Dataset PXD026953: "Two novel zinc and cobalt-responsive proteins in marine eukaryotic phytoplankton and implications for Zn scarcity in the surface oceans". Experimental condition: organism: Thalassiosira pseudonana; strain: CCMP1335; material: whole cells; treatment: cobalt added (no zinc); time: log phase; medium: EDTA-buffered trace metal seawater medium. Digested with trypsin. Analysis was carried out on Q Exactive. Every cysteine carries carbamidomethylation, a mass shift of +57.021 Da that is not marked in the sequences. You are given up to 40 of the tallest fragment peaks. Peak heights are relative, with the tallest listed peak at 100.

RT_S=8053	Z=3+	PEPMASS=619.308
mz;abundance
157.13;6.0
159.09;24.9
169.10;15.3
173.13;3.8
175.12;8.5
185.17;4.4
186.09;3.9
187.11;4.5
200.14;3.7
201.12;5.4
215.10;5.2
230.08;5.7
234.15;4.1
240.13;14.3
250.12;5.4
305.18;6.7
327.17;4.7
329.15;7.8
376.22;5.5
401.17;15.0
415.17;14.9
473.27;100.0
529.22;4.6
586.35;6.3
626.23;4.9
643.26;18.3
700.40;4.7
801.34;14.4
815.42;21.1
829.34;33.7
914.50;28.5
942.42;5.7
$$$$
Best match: NYHNNWIVDNIPAASK, probability 0.99
Modified residues: none
Elemental formula: C83H122N24O25
Precursor neutral mass: 1854.902 Da
Annotated peaks: 159.09 -> imm W | 169.10 -> int. PA | 187.11 -> int. VD-28 | 215.10 -> int. VD | 230.08 -> int. DN | 234.15 -> y2 | 240.13 -> int. PAA | 250.12 -> a2 | 305.18 -> y3 | 327.17 -> int. PAAS | 329.15 -> int. VDN | 376.22 -> y4 | 415.17 -> b3 | 473.27 -> y5 | 529.22 -> b4 | 586.35 -> y6 | 626.23 -> b5-17 | 643.26 -> b5 | 700.40 -> y7 | 801.34 -> a6 | 815.42 -> y8 | 829.34 -> b6 | 914.50 -> y9 | 942.42 -> b7